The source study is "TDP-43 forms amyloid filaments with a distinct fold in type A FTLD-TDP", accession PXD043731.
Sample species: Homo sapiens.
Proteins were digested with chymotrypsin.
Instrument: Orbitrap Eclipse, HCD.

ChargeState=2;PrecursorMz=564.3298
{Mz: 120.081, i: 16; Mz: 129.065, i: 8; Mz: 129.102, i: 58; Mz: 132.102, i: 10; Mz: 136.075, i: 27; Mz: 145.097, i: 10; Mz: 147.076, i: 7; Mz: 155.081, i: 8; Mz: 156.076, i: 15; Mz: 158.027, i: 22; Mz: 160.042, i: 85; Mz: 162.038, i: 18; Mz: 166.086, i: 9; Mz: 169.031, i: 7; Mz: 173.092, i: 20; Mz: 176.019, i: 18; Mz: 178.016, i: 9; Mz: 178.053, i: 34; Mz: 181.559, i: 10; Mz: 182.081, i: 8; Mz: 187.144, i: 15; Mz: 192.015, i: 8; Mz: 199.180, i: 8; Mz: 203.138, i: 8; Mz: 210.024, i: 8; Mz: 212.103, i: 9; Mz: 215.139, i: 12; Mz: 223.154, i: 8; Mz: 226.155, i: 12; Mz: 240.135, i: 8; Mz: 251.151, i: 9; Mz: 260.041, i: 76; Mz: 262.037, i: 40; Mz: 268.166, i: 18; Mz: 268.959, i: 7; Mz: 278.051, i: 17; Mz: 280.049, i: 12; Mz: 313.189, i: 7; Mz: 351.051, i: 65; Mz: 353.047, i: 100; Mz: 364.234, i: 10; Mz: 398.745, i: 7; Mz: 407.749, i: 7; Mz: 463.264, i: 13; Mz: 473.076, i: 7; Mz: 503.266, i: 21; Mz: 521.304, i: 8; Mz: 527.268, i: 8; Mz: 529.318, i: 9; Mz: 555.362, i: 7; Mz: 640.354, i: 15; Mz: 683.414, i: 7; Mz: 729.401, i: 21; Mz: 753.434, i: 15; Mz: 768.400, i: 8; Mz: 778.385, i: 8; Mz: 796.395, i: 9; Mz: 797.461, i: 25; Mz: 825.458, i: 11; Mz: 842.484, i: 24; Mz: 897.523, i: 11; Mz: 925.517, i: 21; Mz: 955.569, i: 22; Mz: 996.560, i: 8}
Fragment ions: y1 = 132.102, y2 = 203.138, y6 = 729.401, y7 = 842.484, y8 = 955.569, b2 = 173.092, b5 = 555.362, b6 = 683.414, b7 = 797.461, b8 = 925.517, b8++ = 463.264, b9 = 996.560, y3-H2O = 313.189, y7-NH3 = 825.458, b2-H2O = 155.081, b3-H2O = 268.166, a2 = 145.097, a8 = 897.523, int RQNQ = 527.268
Peptide call: ATIIRQNQAL
Certainty: high, 99%
Elemental formula: C48H86N16O15
Theoretical neutral mass: 1126.6459 Da
Precursor error: -0.7 ppm
Explained intensity: 23%
Bond coverage: 8 of 9
Taxon: Homo sapiens
Precursor neutral mass: 1126.645 Da
Peptide ends: one end was not made by the enzyme
Order not shown by the fragments: A1-T2